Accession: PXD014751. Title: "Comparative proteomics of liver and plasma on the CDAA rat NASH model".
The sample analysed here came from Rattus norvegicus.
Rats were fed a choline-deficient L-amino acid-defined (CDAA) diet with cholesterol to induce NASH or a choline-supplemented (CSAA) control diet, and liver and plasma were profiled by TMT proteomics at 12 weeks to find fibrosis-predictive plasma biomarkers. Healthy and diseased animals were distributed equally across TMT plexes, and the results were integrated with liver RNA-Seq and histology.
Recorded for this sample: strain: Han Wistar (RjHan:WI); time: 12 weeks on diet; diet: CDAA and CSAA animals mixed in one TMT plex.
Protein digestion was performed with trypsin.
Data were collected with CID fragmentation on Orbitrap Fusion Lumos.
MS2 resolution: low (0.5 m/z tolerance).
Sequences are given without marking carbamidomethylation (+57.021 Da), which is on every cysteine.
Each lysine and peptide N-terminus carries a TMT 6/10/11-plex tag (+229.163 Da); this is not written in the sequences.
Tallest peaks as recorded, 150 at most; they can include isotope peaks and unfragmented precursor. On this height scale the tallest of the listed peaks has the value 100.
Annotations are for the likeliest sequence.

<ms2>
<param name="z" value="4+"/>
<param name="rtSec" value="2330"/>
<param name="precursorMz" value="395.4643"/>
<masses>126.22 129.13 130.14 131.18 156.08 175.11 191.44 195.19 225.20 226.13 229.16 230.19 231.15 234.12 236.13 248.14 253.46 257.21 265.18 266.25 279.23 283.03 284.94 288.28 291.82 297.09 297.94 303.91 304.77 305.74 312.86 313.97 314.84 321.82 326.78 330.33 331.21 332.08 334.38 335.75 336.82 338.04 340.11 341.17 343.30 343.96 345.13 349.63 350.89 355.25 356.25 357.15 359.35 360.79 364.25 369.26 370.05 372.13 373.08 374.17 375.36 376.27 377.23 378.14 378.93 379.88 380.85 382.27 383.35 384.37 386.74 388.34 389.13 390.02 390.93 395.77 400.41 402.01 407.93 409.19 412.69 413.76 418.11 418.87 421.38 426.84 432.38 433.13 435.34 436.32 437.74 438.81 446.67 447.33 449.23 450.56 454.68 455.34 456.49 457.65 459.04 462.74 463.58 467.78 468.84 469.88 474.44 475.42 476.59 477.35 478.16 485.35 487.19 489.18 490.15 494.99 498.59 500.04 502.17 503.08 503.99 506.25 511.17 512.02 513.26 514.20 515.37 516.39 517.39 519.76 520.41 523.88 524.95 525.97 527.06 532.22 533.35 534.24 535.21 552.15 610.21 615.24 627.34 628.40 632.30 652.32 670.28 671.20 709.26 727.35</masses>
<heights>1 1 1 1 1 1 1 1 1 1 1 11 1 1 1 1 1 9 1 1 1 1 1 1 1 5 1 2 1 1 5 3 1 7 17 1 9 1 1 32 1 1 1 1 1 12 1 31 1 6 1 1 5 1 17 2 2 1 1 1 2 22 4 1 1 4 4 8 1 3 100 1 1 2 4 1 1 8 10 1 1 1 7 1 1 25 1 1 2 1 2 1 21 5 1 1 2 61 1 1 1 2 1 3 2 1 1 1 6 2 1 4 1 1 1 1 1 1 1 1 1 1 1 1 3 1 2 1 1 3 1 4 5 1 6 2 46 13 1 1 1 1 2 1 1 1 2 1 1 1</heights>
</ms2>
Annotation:
455.34 → y6^2+
533.35 → b3
335.75 → b4^2+
349.63 → y7^3+
426.84 → y5^2+
376.27 → y1
364.25 → b5^2+
534.24 → b3 13C
257.21 → y2^2+
402.01 → b9^3+
377.23 → y1 13C
523.88 → y7^2+
513.26 → y2
514.20 → y2 13C
Putative peptide: STDHGPQNHK
Certainty: high, 99%
Modified residues: only the fixed ones
Cleavages seen: 5 of 9
Organism: Rattus norvegicus